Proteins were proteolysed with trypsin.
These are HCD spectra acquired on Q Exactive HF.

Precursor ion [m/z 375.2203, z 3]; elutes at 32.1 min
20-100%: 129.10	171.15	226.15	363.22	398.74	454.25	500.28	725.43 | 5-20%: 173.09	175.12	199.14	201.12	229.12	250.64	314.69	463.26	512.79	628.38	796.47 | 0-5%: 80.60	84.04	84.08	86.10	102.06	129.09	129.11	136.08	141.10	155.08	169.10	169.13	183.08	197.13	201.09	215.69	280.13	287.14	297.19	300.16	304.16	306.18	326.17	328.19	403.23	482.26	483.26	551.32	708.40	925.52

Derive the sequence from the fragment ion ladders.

The precursor appears at m/z 375.2203 with charge 3+; its neutral mass is 1122.639 Da.

From the C-terminus, the y series, with water plus one proton (19.018) as its origin:
y1 175.12: +156.10 = R
y2 304.16: +129.04 = E
y3 403.23: +99.07 = V
y4 500.28: +97.05 = P
y5 628.38: +128.10 = K
y6 725.43: +97.05 = P
y7 796.47: +71.04 = A
y8 925.52: +129.05 = E
Last y -> MH+ (whole peptide): 198.13 = possibly V + V

b ions read from the N-terminal end; the starting point is a proton (1.007):
b2 199.14: +198.13 = possibly V + V
b3 328.19: +129.05 = E

What the steps support is [gap 198.13]EAPKPVER; they leave the rest open.

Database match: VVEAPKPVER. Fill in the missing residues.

198.13: VV, 198.137 by calculation
Peptide mass: 1122.640 Da (calculated).

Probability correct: 0.99
Peaks accounted for: 84.04 [immonium E-H2O], 84.08 [immonium K-NH3], 102.06 [immonium E], 129.11 [immonium R], 141.10 [AP-CO internal], 169.10 [AP internal], 169.13 [PV-CO internal], 171.15 [a2], 173.09 [EA-CO internal], 175.12 [y1], 183.08 [EA-H2O internal], 197.13 [PV internal], 199.14 [b2], 201.09 [EA internal], 201.12 [VE-CO internal], 226.15 [PK internal], 229.12 [VE internal], 250.64 [y4^2+], 287.14 [y2-NH3], 297.19 [APK internal], 300.16 [VEA internal], 304.16 [y2], 306.18 [y5-NH3^2+], 314.69 [y5^2+], 326.17 [PVE internal], 328.19 [b3], 363.22 [y6^2+], 398.74 [y7^2+], 403.23 [y3], 454.25 [y8-H2O^2+], 463.26 [y8^2+], 483.26 [y4-NH3], 500.28 [y4], 512.79 [y9^2+], 551.32 [PKPVE internal], 628.38 [y5], 708.40 [y6-NH3], 725.43 [y6], 796.47 [y7], 925.52 [y8]